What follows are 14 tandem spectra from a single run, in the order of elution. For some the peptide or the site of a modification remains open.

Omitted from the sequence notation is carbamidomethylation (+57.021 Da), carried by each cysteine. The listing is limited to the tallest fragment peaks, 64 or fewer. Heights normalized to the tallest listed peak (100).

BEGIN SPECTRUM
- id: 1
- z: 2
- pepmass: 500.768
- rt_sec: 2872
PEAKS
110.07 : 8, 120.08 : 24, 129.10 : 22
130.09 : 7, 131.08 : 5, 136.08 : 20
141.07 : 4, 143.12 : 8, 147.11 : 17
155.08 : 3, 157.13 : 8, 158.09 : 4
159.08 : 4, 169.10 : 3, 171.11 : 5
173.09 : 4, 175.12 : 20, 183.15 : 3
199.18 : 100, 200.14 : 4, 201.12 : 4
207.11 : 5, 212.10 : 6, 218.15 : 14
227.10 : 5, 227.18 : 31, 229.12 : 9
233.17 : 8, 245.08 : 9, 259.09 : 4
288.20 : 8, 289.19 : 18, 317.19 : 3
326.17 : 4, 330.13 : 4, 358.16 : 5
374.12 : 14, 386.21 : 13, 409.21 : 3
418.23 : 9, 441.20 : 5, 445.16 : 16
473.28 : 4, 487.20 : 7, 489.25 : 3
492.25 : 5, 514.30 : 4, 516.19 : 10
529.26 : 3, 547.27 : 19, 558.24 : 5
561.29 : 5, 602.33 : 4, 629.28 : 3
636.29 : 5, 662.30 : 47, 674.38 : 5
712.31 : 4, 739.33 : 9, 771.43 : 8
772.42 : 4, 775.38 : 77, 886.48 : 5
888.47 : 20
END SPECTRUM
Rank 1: ASAPLDDLAK - 90%
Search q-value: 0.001
Ion assignments: 129.10 [y1-H2O], 147.11 [y1], 218.15 [y2], 386.21 [y7 2+], 771.43 [y7], 130.09 [y1-NH3], 212.10 [b3-H2O], 674.38 [y6], 131.08 [a2], 561.29 [y5], 201.12 [y2-NH3], 141.07 [b2-H2O], 159.08 [b2], 200.14 [y2-H2O]
Further peaks fit a co-eluting peptide: LLIDEEAAK (2+), giving 227.18 [b2], 289.19 [y3], 418.23 [y4], 547.27 [y5], 662.30 [y6], 775.38 [y7], 888.47 [y8]

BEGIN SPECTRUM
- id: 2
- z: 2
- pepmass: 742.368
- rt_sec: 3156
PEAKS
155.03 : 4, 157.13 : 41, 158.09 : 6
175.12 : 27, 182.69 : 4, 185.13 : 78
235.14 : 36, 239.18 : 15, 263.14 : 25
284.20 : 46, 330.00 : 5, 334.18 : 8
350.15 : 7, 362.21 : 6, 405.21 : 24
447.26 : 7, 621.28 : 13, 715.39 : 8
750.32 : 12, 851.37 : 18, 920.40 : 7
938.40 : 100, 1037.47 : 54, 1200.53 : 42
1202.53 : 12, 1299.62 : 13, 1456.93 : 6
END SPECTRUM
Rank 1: ALVYVSTETDTER - 99%
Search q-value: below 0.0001
Ion assignments: 938.40 [y8], 185.13 [b2], 1037.47 [y9], 284.20 [b3], 1200.53 [y10], 157.13 [a2], 235.14 [VY-CO internal], 175.12 [y1], 263.14 [VY internal], 405.21 [y3], 851.37 [y7], 621.28 [y5], 1299.62 [y11], 750.32 [y6], 920.40 [y8-H2O], 447.26 [b4], 362.21 [VYV internal], 158.09 [y1-NH3]

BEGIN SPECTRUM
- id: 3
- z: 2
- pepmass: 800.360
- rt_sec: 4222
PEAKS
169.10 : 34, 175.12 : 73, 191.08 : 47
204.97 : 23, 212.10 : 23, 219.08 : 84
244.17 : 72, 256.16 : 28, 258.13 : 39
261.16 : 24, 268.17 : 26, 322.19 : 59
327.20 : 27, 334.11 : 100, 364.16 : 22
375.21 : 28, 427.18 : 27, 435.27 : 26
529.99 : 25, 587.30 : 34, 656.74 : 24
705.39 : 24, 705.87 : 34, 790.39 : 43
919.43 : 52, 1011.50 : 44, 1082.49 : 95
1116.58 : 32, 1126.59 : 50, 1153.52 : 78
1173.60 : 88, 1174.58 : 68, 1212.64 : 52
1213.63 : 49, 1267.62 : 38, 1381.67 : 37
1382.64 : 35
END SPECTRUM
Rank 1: M(ox)ADLAYEMNVEAAR - 99%
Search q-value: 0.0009
Ion assignments: 334.11 [b3], 1082.49 [y9], 219.08 [b2], 1153.52 [y10], 175.12 [y1], 919.43 [y8], 191.08 [a2], 790.39 [y7]

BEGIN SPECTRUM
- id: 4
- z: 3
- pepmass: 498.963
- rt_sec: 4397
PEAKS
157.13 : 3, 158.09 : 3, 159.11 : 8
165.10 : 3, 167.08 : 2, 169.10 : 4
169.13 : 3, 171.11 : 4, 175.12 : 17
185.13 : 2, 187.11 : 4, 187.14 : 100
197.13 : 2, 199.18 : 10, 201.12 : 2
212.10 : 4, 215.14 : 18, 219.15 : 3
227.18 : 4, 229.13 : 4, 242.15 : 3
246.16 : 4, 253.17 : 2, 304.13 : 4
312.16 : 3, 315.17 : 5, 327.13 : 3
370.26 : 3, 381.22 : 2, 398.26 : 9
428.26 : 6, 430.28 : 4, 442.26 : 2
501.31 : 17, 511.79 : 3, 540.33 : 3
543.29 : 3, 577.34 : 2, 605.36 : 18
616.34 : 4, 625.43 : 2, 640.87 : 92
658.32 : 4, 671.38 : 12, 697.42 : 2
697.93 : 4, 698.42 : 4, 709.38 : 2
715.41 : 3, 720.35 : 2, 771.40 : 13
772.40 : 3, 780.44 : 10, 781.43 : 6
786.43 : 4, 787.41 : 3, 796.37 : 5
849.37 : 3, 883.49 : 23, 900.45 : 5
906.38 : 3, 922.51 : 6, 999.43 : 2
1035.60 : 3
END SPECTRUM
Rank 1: TLAGLRPAVDAAIAR - 99%
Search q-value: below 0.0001
Ion assignments: 187.14 [a2], 640.87 [y13 2+], 883.49 [y9], 215.14 [b2], 605.36 [y12 2+], 175.12 [y1], 501.31 [y5], 171.11 [GL internal], 616.34 [y6], 169.10 [PA internal], 229.13 [y2-NH3], 246.16 [y2], 430.28 [y4], 158.09 [y1-NH3], 715.41 [y7], 511.79 [y10-NH3 2+], 242.15 [LAG internal], 157.13 [LA-CO internal], 697.42 [y14 2+], 442.26 [y9 2+], 185.13 [LA internal], 197.13 [b2-H2O]

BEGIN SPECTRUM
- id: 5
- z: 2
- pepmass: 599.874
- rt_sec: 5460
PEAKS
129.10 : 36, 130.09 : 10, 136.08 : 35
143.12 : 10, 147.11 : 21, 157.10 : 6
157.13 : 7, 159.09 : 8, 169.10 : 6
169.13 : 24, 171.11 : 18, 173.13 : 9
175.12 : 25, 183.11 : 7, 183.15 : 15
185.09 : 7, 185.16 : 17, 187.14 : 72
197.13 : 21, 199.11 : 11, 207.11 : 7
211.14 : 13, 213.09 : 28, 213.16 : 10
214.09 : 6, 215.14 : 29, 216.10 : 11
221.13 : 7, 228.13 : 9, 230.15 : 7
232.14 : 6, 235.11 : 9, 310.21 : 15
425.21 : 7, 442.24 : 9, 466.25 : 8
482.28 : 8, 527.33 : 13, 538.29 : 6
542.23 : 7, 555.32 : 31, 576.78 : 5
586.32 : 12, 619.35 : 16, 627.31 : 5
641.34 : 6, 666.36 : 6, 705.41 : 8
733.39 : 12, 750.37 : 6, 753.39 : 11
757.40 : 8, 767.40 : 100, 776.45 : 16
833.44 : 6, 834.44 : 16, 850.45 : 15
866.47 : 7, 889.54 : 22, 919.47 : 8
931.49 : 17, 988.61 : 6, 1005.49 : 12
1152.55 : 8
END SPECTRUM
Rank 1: LPVLAGTLSVTK - 90%
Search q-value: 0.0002
Ion assignments: 129.10 [y1-H2O], 889.54 [y9], 147.11 [y1], 776.45 [y8], 183.15 [a2], 310.21 [b3], 211.14 [b2], 130.09 [y1-NH3], 705.41 [y7], 230.15 [y2-H2O], 988.61 [y10]

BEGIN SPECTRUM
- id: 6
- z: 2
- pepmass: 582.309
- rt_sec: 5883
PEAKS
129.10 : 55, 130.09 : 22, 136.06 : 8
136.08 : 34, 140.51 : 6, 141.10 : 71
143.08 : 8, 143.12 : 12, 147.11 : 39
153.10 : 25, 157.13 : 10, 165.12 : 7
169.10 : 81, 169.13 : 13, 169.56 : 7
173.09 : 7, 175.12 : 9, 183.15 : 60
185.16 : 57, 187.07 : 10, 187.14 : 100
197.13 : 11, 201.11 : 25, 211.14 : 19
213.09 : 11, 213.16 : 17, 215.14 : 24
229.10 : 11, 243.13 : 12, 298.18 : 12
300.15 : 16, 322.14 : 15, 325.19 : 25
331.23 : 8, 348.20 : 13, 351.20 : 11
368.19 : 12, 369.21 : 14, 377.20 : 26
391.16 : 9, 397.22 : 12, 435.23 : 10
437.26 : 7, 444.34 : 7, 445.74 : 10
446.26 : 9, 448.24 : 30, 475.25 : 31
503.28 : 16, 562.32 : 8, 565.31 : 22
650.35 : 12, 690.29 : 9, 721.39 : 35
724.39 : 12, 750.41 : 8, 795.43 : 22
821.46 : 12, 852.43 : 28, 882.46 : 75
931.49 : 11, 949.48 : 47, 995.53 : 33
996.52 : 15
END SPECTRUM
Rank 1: TLPMFQDALK - 99%
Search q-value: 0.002
Ion assignments: 187.14 [a2], 129.10 [y1-H2O], 949.48 [y8], 147.11 [y1], 721.39 [y6], 475.25 [y8 2+], 852.43 [y7], 215.14 [b2], 130.09 [y1-NH3], 300.15 [DAL internal], 197.13 [b2-H2O], 391.16 [FQD internal], 446.26 [y4], 331.23 [y3]

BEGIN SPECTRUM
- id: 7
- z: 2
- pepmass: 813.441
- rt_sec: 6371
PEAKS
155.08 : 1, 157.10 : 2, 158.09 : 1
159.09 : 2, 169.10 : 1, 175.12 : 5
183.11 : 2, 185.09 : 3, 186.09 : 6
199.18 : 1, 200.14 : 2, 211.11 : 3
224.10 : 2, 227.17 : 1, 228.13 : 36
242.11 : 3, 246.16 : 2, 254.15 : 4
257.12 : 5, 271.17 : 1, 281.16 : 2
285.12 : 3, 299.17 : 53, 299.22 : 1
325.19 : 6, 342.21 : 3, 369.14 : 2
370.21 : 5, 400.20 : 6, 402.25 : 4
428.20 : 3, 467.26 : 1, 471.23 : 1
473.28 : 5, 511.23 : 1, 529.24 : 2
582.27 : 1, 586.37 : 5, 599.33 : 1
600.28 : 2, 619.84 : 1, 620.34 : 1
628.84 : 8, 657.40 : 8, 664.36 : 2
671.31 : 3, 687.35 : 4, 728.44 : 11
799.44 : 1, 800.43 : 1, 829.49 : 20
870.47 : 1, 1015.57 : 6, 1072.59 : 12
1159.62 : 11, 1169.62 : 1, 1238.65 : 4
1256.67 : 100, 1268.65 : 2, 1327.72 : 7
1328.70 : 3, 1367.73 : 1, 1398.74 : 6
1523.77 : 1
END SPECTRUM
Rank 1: INAAPSGWTAALAGVAR - 99%
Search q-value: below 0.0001
Ion assignments: 1256.67 [y13], 299.17 [b3], 228.13 [b2], 829.49 [y9], 1072.59 [y11], 1159.62 [y12], 728.44 [y8], 657.40 [y7], 628.84 [y13 2+], 1327.72 [y14], 1015.57 [y10], 1398.74 [y15], 186.09 [NA internal], 473.28 [y5], 175.12 [y1], 257.12 [NAA internal], 370.21 [b4], 586.37 [y6], 402.25 [y4], 1238.65 [y13-H2O], 185.09 [PS internal], 211.11 [b2-NH3], 242.11 [PSG internal], 342.21 [a4], 428.20 [PSGW internal], 664.36 [y14 2+], 157.10 [GV internal], 246.16 [y2], 200.14 [a2], 529.24 [PSGWT internal], 224.10 [PSG-H2O internal], 281.16 [b3-H2O], 159.09 [W immonium], 158.09 [y1-NH3], 169.10 [AP internal], 620.34 [y13-H2O 2+ 13C], 619.84 [y13-H2O 2+], 467.26 [b5], 271.17 [a3]

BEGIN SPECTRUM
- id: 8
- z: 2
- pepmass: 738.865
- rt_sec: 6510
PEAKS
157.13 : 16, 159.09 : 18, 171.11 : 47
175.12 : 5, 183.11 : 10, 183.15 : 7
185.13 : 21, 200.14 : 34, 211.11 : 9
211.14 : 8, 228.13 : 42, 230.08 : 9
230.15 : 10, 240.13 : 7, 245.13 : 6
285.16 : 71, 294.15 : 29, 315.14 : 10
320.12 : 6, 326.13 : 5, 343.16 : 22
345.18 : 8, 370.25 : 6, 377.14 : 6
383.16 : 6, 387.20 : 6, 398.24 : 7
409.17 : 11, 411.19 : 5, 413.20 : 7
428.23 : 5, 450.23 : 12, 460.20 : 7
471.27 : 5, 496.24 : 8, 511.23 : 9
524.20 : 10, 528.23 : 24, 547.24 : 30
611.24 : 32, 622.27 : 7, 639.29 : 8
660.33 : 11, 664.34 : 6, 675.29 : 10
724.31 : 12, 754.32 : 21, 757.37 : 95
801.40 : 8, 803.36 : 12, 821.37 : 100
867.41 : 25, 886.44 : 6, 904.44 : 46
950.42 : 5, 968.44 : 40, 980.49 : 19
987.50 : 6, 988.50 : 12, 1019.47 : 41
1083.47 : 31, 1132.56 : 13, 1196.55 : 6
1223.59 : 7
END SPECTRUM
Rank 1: DGGFLSVHIDFNR - 90%
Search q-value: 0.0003
Ion assignments: 230.08 [b3], 801.40 [y6], 664.34 [y5], 987.50 [y8], 377.14 [b4], 175.12 [y1]

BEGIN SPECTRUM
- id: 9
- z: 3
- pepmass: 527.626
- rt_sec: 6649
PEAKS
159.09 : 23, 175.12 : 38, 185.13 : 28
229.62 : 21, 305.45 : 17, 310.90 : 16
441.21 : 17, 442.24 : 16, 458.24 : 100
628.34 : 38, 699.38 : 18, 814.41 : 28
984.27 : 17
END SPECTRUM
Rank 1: IALVDAAIDAGIPGER - 90%
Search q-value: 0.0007
Ion assignments: 458.24 [y4], 175.12 [y1], 628.34 [y6], 814.41 [y8], 185.13 [b2], 229.62 [y4 2+], 699.38 [y7], 441.21 [y4-NH3]

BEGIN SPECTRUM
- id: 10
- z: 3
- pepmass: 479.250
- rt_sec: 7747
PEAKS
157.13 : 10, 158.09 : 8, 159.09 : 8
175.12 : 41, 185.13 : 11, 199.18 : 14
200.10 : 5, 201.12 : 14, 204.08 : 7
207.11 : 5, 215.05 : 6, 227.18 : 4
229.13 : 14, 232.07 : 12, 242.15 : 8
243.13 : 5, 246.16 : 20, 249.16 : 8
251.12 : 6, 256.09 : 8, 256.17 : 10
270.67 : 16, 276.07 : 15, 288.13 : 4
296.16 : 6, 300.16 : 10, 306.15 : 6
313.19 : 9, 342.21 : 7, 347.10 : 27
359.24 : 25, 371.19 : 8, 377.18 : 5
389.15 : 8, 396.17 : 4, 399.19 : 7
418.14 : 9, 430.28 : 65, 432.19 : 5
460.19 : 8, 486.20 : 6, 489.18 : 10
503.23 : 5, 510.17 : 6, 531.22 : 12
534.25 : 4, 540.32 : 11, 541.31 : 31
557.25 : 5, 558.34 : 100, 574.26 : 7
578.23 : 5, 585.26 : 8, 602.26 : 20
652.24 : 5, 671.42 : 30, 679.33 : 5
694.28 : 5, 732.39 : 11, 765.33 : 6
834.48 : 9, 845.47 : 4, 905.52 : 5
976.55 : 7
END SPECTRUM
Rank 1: ACDIAAYIQALAR - 99%
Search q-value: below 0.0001
Ion assignments: 558.34 [y5], 430.28 [y4], 175.12 [y1], 541.31 [y5-NH3], 671.42 [y6], 347.10 [b3], 359.24 [y3], 246.16 [y2], 602.26 [b6], 276.07 [CD internal], 229.13 [y2-NH3], 531.22 [b5], 232.07 [b2], 185.13 [IA internal], 256.17 [IAA internal], 300.16 [DIA internal], 157.13 [IA-CO internal], 313.19 [IQA internal], 834.48 [y7], 371.19 [DIAA internal], 389.15 [CDI internal], 460.19 [b4], 242.15 [IQ internal], 158.09 [y1-NH3], 204.08 [a2], 342.21 [y3-NH3], 574.26 [a6], 976.55 [y9], 306.15 [AAY internal], 765.33 [b7], 503.23 [a5], 200.10 [QA internal], 905.52 [y8], 432.19 [a4]

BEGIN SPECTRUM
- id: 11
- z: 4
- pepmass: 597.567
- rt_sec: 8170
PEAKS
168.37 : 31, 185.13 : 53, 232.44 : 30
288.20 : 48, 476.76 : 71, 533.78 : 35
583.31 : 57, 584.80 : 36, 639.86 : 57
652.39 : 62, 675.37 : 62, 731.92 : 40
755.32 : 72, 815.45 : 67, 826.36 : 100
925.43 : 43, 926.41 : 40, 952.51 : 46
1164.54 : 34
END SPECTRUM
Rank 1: (pyro)-QLGDDKDAVLALVNHYHNLLR - 99%
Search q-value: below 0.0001
Ion assignments: 826.36 [b8], 755.32 [b7], 476.76 [y7 2+], 815.45 [y6], 652.39 [y5], 675.37 [y11 2+], 583.31 [y9 2+], 639.86 [y10 2+], 185.13 [LA internal], 288.20 [y2], 952.51 [y7], 925.43 [b9], 731.92 [y12 2+], 533.78 [y8 2+]

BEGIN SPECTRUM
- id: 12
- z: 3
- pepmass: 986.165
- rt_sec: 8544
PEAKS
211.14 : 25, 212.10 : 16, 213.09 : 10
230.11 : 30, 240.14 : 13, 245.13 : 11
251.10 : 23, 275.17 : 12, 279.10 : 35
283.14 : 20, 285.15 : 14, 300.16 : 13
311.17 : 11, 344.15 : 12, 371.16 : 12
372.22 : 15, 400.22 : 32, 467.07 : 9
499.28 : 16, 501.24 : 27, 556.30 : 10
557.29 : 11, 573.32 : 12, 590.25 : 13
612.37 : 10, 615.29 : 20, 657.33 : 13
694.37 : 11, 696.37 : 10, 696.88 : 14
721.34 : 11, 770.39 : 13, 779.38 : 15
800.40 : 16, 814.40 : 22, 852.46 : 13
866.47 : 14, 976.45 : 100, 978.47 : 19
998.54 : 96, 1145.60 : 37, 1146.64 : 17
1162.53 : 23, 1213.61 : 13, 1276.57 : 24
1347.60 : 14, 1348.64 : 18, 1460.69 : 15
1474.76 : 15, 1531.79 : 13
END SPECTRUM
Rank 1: AASAVVLDAQTGEVLALANWPTYNPNDR - 90%
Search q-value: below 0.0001
Ion assignments: 976.45 [y8], 400.22 [b5], 230.11 [b3], 501.24 [y4], 1276.57 [y10], 1162.53 [y9], 814.40 [y14-NH3 2+], 615.29 [y5], 283.14 [b4-H2O], 499.28 [b6], 212.10 [b3-H2O], 1460.69 [y12], 372.22 [a5], 1347.60 [y11], 300.16 [LDA internal], 1213.61 [b13], 612.37 [b7]

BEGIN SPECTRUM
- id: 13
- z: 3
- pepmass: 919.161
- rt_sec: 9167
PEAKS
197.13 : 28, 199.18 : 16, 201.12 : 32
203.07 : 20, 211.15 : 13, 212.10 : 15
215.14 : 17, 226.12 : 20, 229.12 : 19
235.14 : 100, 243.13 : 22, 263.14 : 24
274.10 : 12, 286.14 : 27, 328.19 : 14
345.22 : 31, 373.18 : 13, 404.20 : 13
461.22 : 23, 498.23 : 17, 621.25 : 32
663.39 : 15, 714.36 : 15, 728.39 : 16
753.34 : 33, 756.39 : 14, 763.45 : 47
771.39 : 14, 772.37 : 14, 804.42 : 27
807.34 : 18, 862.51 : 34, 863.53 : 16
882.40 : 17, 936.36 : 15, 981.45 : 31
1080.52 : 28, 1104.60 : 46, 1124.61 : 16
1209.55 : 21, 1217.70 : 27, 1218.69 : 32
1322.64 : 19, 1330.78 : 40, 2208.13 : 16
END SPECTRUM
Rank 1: GVEIDSAVADGPQSVILNQVTFGIAVR - 90%
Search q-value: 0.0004
Ion assignments: 763.45 [y7], 1104.60 [y10], 1330.78 [y12], 862.51 [y8], 1218.69 [y11 13C], 345.22 [y3], 286.14 [b3], 1217.70 [y11], 771.39 [b8], 274.10 [DSA internal]

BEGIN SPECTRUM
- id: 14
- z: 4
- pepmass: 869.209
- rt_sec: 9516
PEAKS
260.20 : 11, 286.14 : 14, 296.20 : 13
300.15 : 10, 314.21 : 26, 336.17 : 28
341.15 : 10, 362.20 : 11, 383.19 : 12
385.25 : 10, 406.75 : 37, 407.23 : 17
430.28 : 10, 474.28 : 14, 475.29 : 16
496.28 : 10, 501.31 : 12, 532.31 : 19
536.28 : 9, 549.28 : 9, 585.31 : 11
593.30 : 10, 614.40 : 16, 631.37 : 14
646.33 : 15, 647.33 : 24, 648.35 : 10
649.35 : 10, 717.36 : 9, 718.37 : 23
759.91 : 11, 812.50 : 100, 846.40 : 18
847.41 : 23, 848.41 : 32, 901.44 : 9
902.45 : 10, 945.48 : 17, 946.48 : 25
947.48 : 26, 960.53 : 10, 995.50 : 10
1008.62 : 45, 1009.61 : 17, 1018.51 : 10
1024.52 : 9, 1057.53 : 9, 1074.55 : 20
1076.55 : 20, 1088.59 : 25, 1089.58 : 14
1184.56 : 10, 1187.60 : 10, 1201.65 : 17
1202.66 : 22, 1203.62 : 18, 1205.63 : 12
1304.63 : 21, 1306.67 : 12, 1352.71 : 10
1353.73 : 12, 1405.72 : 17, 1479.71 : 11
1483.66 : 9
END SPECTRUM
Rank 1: VDALTLGELAALDAGGWHSPAYAGEPVPTLAAIAR - 60%
Ion assignments: 812.50 [y8], 1008.62 [y10], 406.75 [y8 2+], 614.40 [y6], 286.14 [b3], 1353.73 [b14], 383.19 [GEPV internal], 501.31 [y5], 995.50 [y19-NH3 2+], 430.28 [y4], 300.15 [DAL internal], 385.25 [LTLG internal]

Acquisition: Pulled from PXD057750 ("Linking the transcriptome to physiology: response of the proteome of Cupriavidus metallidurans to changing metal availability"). The sample was obtained from Cupriavidus metallidurans CH34. Recorded for this sample: medium: Tris-buffered mineral salt medium with sodium gluconate. Protease for the digest: trypsin. MS/MS on Orbitrap Exploris 480, fragmentation by HCD.